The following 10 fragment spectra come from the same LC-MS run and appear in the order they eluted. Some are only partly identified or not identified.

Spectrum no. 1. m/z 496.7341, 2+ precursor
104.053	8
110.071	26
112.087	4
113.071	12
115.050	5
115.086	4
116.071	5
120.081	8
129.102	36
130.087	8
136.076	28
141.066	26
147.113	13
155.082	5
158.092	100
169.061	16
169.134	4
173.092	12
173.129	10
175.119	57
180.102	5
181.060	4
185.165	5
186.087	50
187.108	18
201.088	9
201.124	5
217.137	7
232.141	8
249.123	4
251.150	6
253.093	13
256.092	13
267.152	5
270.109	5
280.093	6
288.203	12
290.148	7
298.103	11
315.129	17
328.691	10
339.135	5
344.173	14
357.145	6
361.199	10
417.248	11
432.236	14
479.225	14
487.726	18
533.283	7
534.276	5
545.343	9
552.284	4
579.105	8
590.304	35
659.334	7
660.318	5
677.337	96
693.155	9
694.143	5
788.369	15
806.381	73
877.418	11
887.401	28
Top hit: NAESGTAWR as its M+1 isotope
Confidence: near certain
Could also be: nothing close
Monoisotopic mass: 990.4519 Da; From protein: 15-hydroxyprostaglandin dehydrogenase [NAD(+)]-like (101737635, A0A8R2ALI3); Precursor neutral mass: 991.454 Da (M+1 peak)
Identified fragments: 112.09 is imm. R-17, 155.08 is internal-TA-18, 158.09 is a2, 169.06 is b2-17, 173.09 is internal-TA, 175.12 is y1, 186.09 is b2, 201.09 is internal-AE, 298.10 is b3-17, 315.13 is b3, 344.17 is y2-17, 361.20 is y2, 432.24 is y3, 533.28 is y4, 590.30 is y5, 677.34 is y6, 788.37 is y7-18, 806.38 is y7, 877.42 is y8

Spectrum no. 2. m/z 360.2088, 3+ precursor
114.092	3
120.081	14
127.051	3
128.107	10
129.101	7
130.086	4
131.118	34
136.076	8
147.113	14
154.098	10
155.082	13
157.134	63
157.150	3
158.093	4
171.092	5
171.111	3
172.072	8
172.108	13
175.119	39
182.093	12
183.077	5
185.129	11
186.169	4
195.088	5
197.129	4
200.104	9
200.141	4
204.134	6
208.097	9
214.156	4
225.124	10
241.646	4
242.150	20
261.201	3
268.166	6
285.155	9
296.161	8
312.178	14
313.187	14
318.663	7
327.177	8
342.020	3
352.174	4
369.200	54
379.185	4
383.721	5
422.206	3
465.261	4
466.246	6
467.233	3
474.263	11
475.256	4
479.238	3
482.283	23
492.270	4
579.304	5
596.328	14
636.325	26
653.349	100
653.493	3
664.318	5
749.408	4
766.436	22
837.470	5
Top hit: IQAIGNLGHR
Confidence: near certain
Could also be: nothing close
Monoisotopic mass: 1077.6043 Da; Precursor neutral mass: 1077.605 Da
Identified fragments: 157.13 is internal-AI-28, 158.09 is y1-17, 171.11 is internal-IG, 172.07 is internal-GN, 172.11 is internal-QA-28, 175.12 is y1, 185.13 is internal-AI, 195.09 is internal-GH, 200.10 is internal-QA, 214.16 is a2, 225.12 is b2-17, 241.65 is y4^2+, 242.15 is b2, 285.16 is internal-IGN, 296.16 is b3-17, 312.18 is y2, 313.19 is b3, 318.66 is y6-17^2+, 327.18 is y6^2+, 352.17 is y3-17, 369.20 is y3, 383.72 is y7^2+, 465.26 is y4-17, 482.28 is y4, 579.30 is y5-17, 596.33 is y5, 636.33 is y6-17, 653.35 is y6, 749.41 is y7-17, 766.44 is y7, 837.47 is y8

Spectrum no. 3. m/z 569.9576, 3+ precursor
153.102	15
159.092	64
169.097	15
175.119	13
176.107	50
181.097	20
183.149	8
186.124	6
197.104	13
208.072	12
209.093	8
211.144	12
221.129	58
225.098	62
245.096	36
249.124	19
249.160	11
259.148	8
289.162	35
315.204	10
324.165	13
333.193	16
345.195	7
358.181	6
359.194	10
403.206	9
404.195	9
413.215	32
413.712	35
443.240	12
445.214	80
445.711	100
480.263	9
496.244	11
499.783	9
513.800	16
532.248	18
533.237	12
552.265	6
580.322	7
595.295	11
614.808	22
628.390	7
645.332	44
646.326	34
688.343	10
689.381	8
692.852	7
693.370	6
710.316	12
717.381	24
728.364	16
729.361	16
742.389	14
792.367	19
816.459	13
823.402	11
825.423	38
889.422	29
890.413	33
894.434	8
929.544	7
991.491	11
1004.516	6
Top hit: unknown
Precursor neutral mass: 1706.851 Da

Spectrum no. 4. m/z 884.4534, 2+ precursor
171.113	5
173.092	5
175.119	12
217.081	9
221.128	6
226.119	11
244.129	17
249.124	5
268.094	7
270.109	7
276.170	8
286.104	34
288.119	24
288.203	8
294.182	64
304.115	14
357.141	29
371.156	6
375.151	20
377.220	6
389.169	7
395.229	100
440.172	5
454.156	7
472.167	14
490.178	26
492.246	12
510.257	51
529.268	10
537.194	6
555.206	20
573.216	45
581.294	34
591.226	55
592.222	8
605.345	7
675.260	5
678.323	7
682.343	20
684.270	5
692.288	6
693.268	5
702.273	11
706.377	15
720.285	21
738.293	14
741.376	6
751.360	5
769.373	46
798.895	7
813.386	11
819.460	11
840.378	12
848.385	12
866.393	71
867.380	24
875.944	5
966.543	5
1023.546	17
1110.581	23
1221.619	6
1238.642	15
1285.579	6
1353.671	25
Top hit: AVDKDQSGFITSTELR as its M+1 isotope
Confidence: very likely
Could also be: nothing close
Monoisotopic mass: 1765.8846 Da; Precursor neutral mass: 1766.892 Da (M+1 peak)
Identified fragments: 171.11 is b2, 175.12 is y1, 288.20 is y2, 529.27 is b5, 706.38 is y6, 741.38 is y13^2+, 798.90 is y14^2+, 819.46 is y7, 966.54 is y8, 1023.55 is y9, 1110.58 is y10, 1221.62 is y11-17, 1238.64 is y11, 1353.67 is y12

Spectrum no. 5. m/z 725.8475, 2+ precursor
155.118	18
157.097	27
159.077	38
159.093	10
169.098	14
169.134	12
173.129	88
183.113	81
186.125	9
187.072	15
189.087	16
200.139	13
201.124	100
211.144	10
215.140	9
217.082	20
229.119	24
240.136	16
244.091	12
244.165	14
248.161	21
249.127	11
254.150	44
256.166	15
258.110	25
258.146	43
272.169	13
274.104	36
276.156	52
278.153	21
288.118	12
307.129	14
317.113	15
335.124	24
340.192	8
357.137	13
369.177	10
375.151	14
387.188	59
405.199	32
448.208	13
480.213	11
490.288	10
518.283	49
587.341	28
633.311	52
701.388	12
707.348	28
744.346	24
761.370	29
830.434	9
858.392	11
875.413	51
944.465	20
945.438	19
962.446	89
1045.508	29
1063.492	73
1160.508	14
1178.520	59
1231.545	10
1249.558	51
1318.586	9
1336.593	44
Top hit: GAEFTNENPLETK as its M+1 isotope
Confidence: very likely
Could also be: nothing close
Monoisotopic mass: 1448.6783 Da; Precursor neutral mass: 1449.680 Da (M+1 peak)
Identified fragments: 248.16 is y2, 258.11 is b3, 490.29 is y4, 587.34 is y5, 701.39 is y6, 830.43 is y7, 944.47 is y8, 1045.51 is y9

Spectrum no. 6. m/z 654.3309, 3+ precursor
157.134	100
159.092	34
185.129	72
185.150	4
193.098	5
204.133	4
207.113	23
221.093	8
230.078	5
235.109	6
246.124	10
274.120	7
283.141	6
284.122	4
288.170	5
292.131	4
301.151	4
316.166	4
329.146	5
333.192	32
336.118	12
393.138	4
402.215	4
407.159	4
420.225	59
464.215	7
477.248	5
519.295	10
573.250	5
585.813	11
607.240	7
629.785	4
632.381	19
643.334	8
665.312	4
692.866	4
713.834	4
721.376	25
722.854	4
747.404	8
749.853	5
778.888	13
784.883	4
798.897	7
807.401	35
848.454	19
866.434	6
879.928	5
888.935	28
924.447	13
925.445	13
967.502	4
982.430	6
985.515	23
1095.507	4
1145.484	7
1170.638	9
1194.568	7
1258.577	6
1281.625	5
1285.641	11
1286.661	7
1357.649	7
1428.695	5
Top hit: IAYGDGVDK(cam)HTDLVSWK
Confidence: likely
Could also be: nothing close
Precursor neutral mass: 1959.971 Da
Identified fragments: 157.13 is a2, 159.09 is imm. W, 185.13 is b2, 193.10 is internal-YG-28, 207.11 is internal-AY-28, 221.09 is internal-YG, 230.08 is internal-GDG, 235.11 is internal-AY, 246.12 is internal-SW-28, 274.12 is internal-SW, 292.13 is internal-AYG, 301.15 is internal-DK(cam), 316.17 is y2-17, 329.15 is internal-GDGV, 333.19 is y2, 336.12 is internal-YGD, 393.14 is internal-YGDG, 402.22 is y3-18, 407.16 is internal-AYGD, 420.23 is y3, 519.30 is y4, 585.81 is y9^2+, 632.38 is y5, 643.33 is y10^2+, 665.31 is b12^2+, 692.87 is y11^2+, 721.38 is y12^2+, 747.40 is y6, 778.89 is y13^2+, 798.90 is y14-17^2+, 807.40 is y14^2+, 848.45 is y7, 879.93 is y15-18^2+, 888.94 is y15^2+, 924.45 is y16^2+, 967.50 is y8-18, 985.52 is y8, 1095.51 is b10-18, 1170.64 is y9, 1285.64 is y10

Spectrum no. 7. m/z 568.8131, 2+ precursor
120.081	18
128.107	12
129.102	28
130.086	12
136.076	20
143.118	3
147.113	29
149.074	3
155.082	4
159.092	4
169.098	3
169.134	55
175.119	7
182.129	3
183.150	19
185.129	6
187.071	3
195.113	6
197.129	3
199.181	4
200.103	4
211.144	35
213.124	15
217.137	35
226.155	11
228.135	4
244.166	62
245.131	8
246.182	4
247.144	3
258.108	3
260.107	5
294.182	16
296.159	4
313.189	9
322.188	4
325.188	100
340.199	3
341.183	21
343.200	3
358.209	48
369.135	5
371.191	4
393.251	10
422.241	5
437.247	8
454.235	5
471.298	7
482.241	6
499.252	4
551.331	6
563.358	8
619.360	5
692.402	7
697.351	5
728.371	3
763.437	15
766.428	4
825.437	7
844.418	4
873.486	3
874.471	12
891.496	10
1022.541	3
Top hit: LMQAEGIVFK as its M+1 isotope
Confidence: near certain
Could also be: nothing close
Monoisotopic mass: 1134.6107 Da; Precursor neutral mass: 1135.612 Da (M+1 peak)
Identified fragments: 120.08 is imm. F, 129.10 is y1-18, 130.09 is y1-17, 147.11 is y1, 217.14 is a2, 245.13 is b2, 258.11 is internal-AEG, 294.18 is y2, 371.19 is internal-AEGI, 393.25 is y3, 437.25 is y8-18^2+, 563.36 is y5, 692.40 is y6, 763.44 is y7, 873.49 is y8-18, 874.47 is y8-17, 891.50 is y8, 1022.54 is y9

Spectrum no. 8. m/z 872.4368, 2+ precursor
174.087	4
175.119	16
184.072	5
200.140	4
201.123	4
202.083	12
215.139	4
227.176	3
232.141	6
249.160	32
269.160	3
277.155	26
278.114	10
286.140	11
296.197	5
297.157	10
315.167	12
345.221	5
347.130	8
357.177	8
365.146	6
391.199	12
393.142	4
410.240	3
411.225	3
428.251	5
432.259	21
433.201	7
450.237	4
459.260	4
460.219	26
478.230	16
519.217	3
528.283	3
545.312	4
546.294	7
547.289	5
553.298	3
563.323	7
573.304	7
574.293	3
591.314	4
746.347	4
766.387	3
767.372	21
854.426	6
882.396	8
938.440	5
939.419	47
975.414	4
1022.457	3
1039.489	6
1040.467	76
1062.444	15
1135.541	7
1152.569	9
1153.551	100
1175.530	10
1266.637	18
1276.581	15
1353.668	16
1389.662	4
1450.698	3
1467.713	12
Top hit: LYNSILTGDYD(cam)SAVR
Confidence: long shot
Could also be: nothing close
Precursor neutral mass: 1742.859 Da
Identified fragments: 174.09 is internal-NS-28, 175.12 is y1, 184.07 is internal-NS-18, 201.12 is internal-SI, 202.08 is internal-NS, 215.14 is internal-LT, 227.18 is internal-IL, 249.16 is a2, 277.16 is b2, 278.11 is internal-YN, 297.16 is internal-NSI-18, 315.17 is internal-NSI, 365.15 is internal-YNS, 391.20 is b3, 428.25 is internal-NSIL, 432.26 is y4, 450.24 is a4, 460.22 is b4-18, 478.23 is b4, 563.32 is a5, 573.30 is b5-18, 574.29 is b5-17, 591.31 is b5, 767.37 is y6, 882.40 is y7, 939.42 is y8, 1022.46 is y9-18, 1040.47 is y9, 1135.54 is y10-18, 1153.55 is y10, 1266.64 is y11, 1353.67 is y12, 1467.71 is y13

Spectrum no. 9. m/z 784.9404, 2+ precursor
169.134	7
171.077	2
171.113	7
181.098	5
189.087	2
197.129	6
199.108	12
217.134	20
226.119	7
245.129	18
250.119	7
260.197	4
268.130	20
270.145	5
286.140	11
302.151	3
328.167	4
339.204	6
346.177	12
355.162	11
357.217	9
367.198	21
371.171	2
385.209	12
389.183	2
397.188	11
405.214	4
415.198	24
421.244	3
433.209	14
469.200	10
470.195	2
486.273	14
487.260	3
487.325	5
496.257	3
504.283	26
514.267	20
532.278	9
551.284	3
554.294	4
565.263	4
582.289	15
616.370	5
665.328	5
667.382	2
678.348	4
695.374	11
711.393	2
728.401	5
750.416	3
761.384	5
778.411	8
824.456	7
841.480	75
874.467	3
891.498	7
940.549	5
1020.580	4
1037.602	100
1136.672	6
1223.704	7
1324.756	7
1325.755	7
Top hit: FPTSVPVPQENLIK
Confidence: near certain
Could also be: nothing close
Monoisotopic mass: 1567.8610 Da; Precursor neutral mass: 1567.866 Da
Identified fragments: 169.13 is internal-VP-28, 171.08 is internal-TS-18, 171.11 is internal-PT-28, 181.10 is internal-PT-18, 189.09 is internal-TS, 197.13 is internal-VP, 199.11 is internal-PT, 217.13 is a2, 226.12 is internal-PQ, 245.13 is b2, 260.20 is y2, 268.13 is internal-PTS-18, 286.14 is internal-PTS, 328.17 is b3-18, 346.18 is b3, 355.16 is internal-PQE, 385.21 is internal-PTSV, 405.21 is a4, 415.20 is b4-18, 421.24 is y7^2+, 433.21 is b4, 487.33 is y4, 504.28 is a5, 514.27 is b5-18, 532.28 is b5, 551.28 is internal-PVPQE, 582.29 is internal-PQENL, 616.37 is y5, 665.33 is internal-PVPQEN, 695.37 is internal-PQENLI, 728.40 is b7, 824.46 is y7-17, 841.48 is y7, 940.55 is y8, 1020.58 is y9-17, 1037.60 is y9, 1136.67 is y10, 1223.70 is y11, 1324.76 is y12, 1325.76 is y12 M+1

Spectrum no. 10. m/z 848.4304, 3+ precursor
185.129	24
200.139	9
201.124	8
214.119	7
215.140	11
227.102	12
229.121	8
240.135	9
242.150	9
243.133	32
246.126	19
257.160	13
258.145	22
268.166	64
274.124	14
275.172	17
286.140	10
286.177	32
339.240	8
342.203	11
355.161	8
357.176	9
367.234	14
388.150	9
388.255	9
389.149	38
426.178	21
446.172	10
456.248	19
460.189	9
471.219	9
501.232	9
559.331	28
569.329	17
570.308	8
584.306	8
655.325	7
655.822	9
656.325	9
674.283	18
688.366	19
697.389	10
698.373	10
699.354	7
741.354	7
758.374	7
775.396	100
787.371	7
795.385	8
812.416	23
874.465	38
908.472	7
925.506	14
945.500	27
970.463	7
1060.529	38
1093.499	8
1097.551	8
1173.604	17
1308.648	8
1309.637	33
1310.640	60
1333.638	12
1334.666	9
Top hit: IEVNLQDIN(deam)GIC(cam)LDAVSEGNIQK
Confidence: very likely
Could also be: nothing close
Monoisotopic mass: 2542.2585 Da; Precursor neutral mass: 2542.269 Da
Identified fragments: 214.12 is internal-VN, 215.14 is a2, 242.15 is internal-LQ, 243.13 is b2, 246.13 is internal-IC(cam)-28, 257.16 is y2-18, 258.15 is y2-17, 274.12 is internal-IC(cam), 275.17 is y2, 286.14 is internal-IN(deam)G, 342.20 is b3, 357.18 is internal-LQD, 388.15 is internal-SEGN, 388.26 is y3, 389.15 is internal-C(cam)LD, 446.17 is internal-N(deam)GIC(cam), 456.25 is b4, 460.19 is internal-C(cam)LDA, 471.22 is internal-NLQD, 569.33 is b5, 688.37 is y6, 697.39 is b6, 758.37 is y7-17, 775.40 is y7, 795.39 is b7-17, 812.42 is b7, 874.47 is y8, 908.47 is b8-17, 925.51 is b8, 945.50 is y9, 1060.53 is y10, 1097.55 is b10, 1173.60 is y11, 1333.64 is y12

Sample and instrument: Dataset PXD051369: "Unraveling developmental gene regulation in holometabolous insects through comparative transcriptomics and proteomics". The sample comes from Bombyx mori. Sample details: material: whole animal; time: egg, freshly laid (white); stage: egg. Peptides were produced with trypsin as the protease. Fragmentation by HCD; spectra measured on Orbitrap Exploris 480.